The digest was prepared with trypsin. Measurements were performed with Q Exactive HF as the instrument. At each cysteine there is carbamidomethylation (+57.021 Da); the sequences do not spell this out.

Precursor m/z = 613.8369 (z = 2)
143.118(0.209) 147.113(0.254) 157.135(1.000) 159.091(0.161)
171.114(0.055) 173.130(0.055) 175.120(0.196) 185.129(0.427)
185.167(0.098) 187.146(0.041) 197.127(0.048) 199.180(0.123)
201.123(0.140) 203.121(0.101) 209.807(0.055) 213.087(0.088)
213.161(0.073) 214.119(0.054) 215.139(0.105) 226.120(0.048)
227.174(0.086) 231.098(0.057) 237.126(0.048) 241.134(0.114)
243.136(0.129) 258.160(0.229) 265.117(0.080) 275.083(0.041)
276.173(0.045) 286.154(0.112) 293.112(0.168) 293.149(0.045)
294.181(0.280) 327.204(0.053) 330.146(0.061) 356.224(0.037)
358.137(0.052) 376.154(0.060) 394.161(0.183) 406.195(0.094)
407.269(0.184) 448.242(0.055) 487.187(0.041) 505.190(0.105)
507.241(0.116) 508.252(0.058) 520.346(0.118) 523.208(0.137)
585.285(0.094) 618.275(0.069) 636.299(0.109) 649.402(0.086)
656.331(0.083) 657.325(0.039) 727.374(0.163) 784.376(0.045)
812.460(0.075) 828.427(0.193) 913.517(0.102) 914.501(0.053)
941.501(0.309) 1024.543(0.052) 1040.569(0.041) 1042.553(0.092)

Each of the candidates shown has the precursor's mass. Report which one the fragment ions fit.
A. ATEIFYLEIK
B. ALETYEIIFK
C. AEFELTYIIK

B
Totals of matched b and y ions: 2 for A, 9 for B and 1 for C.

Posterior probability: 0.99
Peak labels: 157.135 (a2), 185.129 (b2), 294.181 (y2), 147.113 (y1), 407.269 (y3), 394.161 (internal ETY), 523.208 (internal ETYE), 520.346 (y4), 913.517 (y7), 1042.553 (y8), 649.402 (y5), 812.460 (y6), 376.154 (internal ETY-H2O), 448.242 (y7-H2O(2+)), 1024.543 (y8-H2O), 276.173 (y2-H2O)